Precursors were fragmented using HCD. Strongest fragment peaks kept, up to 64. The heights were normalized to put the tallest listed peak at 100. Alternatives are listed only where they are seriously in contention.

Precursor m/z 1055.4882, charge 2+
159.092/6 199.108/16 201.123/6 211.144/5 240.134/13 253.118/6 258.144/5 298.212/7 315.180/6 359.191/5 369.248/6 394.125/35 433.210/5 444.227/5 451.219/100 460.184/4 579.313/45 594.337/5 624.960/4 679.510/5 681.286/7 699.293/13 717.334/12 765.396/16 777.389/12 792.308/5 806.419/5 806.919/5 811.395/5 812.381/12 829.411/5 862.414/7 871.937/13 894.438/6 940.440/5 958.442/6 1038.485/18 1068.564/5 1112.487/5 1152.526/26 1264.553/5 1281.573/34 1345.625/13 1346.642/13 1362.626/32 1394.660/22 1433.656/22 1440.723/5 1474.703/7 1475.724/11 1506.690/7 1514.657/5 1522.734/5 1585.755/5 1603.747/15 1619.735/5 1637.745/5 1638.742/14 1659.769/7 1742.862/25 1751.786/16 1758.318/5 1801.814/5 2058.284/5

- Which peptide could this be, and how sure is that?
  1. GSLTNDQLENGSEWKPTSF: 99%

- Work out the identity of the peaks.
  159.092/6[Imm-W] 199.108/16[internal-PT] 201.123/6[internal-SL] 211.144/5[?] 240.134/13[b(3)-H2O] 253.118/6[y(2)] 258.144/5[b(3)] 298.212/7[?] 315.180/6[internal-WK] 359.191/5[b(4)] 369.248/6[?] 394.125/35[?] 433.210/5[y(4)-H2O] 444.227/5[internal-EWK] 451.219/100[y(4)] 460.184/4[internal-GSEW] 579.313/45[y(5)] 594.337/5[?] 624.960/4[?] 679.510/5[?] 681.286/7[?] 699.293/13[b(7)-NH3] 717.334/12[?] 765.396/16[y(6)] 777.389/12[?] 792.308/5[?] 806.419/5[?] 806.919/5[?] 811.395/5[b(8)-H2O] 812.381/12[b(8)-NH3] 829.411/5[b(8)] 862.414/7[?] 871.937/13[?] 894.438/6[y(7)] 940.440/5[b(9)-H2O] 958.442/6[b(9)] 1038.485/18[y(9)] 1068.564/5[?] 1112.487/5[b(11)-NH3] 1152.526/26[y(10)] 1264.553/5[y(11)-NH3] 1281.573/34[y(11)] 1345.625/13[?] 1346.642/13[?] 1362.626/32[?] 1394.660/22[y(12)] 1433.656/22[?] 1440.723/5[?] 1474.703/7[?] 1475.724/11[?] 1506.690/7[?] 1514.657/5[b(14)-NH3] 1522.734/5[y(13)] 1585.755/5[?] 1603.747/15[?] 1619.735/5[y(14)-H2O] 1637.745/5[y(14)] 1638.742/14[?] 1659.769/7[b(15)] 1742.862/25[?] 1751.786/16[y(15)] 1758.318/5[?] 1801.814/5[?] 2058.284/5[?]

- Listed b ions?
  b3, b4, b8, b9 and b15.

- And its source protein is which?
  ORC ubiquitin ligase 1 (OBI1, Q5W0B1), residues 594 to 612.

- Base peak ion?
  m/z 451.219: y(4), the last 4 residues (PTSF), charge 1+.

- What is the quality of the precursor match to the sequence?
  Referenced to the computed m/z of 1055.4898, the error is -1.5 ppm.